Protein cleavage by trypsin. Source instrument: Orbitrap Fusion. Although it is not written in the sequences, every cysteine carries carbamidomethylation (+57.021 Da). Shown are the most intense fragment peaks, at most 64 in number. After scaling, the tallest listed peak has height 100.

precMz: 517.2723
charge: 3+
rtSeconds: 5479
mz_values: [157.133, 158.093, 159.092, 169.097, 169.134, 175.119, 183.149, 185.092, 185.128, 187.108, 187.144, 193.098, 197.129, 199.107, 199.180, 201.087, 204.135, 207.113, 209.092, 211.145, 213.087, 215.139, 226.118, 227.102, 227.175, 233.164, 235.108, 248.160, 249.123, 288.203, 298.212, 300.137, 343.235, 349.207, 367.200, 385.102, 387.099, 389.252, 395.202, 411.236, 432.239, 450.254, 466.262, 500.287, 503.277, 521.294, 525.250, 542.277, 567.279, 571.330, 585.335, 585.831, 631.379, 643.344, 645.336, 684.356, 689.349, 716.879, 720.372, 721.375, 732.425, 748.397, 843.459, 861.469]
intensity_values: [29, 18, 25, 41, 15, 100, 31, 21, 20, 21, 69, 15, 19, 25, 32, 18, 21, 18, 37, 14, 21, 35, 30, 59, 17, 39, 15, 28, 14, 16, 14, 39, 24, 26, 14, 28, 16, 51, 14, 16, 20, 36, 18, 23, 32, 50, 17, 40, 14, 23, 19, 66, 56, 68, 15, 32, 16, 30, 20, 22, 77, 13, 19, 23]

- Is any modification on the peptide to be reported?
  No, none.

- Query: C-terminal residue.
  That is arginine (R).

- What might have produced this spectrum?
  NKPAMFETIETLR
Confidence: confident
Could also be: nothing close

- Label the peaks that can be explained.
  175.119 is y1, 288.203 is y2, 389.252 is y3, 631.379 is y5, 732.425 is y6, 861.469 is y7, 411.236 is b4, 542.277 is b5, 689.349 is b6, 158.093 is y1-NH3, 500.287 is y4-H2O, 843.459 is y7-H2O, 645.336 is y11-H2O++, 226.118 is b2-NH3, 525.250 is b5-NH3, 300.137 is internal PAM